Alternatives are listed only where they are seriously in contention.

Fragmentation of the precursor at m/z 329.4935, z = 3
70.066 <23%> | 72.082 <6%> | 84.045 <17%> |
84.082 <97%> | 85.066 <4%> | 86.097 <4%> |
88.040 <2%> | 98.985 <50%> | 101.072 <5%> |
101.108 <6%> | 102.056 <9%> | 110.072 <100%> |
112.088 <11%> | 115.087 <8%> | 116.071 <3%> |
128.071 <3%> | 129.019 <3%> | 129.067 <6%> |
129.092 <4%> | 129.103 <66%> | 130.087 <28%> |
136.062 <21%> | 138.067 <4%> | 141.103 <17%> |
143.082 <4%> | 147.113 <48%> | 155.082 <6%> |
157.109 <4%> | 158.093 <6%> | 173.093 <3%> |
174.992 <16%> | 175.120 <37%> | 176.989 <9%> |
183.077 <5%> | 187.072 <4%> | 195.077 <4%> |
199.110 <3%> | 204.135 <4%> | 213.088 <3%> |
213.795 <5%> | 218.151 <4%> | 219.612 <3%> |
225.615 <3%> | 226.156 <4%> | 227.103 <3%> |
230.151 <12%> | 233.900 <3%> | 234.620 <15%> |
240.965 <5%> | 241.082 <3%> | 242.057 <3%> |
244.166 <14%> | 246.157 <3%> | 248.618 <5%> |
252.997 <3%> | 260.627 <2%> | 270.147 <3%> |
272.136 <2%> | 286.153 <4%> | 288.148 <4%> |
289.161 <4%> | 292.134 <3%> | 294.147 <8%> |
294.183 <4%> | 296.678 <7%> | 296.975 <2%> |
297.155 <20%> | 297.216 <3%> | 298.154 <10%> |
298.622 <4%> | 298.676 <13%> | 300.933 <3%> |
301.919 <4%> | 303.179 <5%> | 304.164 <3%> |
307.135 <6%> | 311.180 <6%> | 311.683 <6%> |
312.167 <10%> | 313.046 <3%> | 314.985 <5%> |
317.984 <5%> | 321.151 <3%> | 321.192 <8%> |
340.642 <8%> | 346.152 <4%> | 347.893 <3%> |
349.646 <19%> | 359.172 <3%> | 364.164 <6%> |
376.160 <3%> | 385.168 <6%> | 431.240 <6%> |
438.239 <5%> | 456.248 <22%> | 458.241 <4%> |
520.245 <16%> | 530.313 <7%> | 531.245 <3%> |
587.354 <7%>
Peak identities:
- y1 +K, 147.113
- y2 +A, 218.151
- b3 +SRD, 359.172
- b4²⁺ +H, 248.618
- b5²⁺ +S, 292.134
- b6²⁺ +D, 349.646
- b7²⁺ +A, 385.168
- y1-H2O, 129.103
- y1-NH3, 130.087
- b6-H2O²⁺, 340.642
- b7-H2O²⁺, 376.160
- imm(K-NH3), 84.082
- imm(D), 88.040
- imm(K), 101.108
- imm(H), 110.072
- imm(R-NH3), 112.088
Plausible peptides: {"SRDHSDAAK": 0.85}
Mods: none
Theoretical neutral mass: 985.4577 Da
Precursor mass error: +1.0 ppm
Explained intensity: 40%
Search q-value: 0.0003
Protein match: Cyclin-L1 (CCNL1, Q9UK58)

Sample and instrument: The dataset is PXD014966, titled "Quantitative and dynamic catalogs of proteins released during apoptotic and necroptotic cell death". The specimen is from Homo sapiens. Recorded for this sample: time: 7 h; method: label-free. Proteins were cut into peptides with trypsin. Fragmentation: HCD.